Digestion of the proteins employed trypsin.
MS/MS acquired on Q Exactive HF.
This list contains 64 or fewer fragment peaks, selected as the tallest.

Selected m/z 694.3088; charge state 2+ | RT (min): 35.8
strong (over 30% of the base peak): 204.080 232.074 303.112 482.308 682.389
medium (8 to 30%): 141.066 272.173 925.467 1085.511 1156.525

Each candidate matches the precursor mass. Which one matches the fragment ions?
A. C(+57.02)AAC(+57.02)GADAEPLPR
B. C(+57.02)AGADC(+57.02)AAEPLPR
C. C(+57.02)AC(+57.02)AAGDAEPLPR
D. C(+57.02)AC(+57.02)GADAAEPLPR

C(+57.02)AAC(+57.02)GADAEPLPR (A).

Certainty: 99%
Fragment matches:
a2 204.080
b2 232.074
y2 272.173
b3 303.112
y4 482.308
y6 682.389
y9 925.467
y10 1085.511
y11 1156.525